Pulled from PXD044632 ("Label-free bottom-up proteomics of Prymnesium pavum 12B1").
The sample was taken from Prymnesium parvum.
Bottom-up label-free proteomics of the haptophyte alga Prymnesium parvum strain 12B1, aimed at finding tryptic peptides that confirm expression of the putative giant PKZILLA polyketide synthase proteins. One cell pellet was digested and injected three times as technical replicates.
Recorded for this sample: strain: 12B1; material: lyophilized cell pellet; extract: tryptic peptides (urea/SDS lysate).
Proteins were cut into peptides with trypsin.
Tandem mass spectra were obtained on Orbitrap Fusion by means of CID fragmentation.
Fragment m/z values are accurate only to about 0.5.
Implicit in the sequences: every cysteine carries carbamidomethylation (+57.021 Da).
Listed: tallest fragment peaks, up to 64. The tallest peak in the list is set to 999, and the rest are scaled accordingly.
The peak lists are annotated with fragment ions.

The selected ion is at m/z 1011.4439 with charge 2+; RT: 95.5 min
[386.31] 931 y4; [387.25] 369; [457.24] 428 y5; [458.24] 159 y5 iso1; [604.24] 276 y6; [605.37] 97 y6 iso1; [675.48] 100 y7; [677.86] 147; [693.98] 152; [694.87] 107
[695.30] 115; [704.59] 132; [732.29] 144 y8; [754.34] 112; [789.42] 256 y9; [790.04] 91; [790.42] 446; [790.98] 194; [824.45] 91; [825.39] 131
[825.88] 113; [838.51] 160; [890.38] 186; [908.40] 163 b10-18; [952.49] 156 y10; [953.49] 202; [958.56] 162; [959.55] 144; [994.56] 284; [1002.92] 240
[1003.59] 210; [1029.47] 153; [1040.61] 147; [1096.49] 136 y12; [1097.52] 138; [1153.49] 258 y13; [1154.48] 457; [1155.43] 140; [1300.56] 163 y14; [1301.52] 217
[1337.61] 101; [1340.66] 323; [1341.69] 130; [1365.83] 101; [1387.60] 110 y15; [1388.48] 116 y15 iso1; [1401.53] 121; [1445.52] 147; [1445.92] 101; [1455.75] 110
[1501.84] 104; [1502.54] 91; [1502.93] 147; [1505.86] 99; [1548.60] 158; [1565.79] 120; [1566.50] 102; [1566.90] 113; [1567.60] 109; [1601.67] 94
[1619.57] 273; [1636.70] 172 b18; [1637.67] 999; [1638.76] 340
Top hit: GWGGYGGSFGGSYGGAFAPGGR (99%)
Elemental formula: C92H120N26O27
Mass error: -4.1 ppm